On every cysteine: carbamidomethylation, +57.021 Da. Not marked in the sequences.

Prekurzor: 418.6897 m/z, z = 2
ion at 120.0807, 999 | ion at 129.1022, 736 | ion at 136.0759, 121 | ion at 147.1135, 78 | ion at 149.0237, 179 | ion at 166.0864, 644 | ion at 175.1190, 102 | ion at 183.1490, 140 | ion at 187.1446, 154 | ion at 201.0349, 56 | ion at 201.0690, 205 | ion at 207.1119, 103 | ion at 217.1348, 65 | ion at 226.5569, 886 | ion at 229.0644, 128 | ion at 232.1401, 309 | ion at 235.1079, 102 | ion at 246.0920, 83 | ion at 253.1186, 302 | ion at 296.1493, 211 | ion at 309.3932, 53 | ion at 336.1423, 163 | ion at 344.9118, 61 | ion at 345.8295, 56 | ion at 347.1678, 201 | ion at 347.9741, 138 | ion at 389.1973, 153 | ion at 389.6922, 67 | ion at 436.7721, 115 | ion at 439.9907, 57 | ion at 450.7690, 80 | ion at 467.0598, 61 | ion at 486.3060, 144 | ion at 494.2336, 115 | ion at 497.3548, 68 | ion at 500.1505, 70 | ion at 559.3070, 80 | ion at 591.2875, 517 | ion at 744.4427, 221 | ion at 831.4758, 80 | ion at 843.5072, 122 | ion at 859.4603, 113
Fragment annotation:
m/z 120.0807: immonium F
m/z 591.2875: y5
m/z 232.1401: y2
m/z 296.1493: y5^2+
m/z 347.1678: y3
m/z 229.0644: b2-NH3
m/z 494.2336: y4
m/z 175.1190: y1
m/z 246.0920: b2
Shortlist:
  MNPFDGR, probability 99%
Mods: none; Elemental formula: C35H53N11O11S; Calculated monoisotopic mass: 835.3647 Da; Mass error: +0.2 ppm; Matched intensity: 32%; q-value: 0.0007

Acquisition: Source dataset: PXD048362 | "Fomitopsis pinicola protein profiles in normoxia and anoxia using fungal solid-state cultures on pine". Species of origin: Fomitopsis pinicola. Protein cleavage by trypsin. Mass spectrometer: Orbitrap Exploris 480.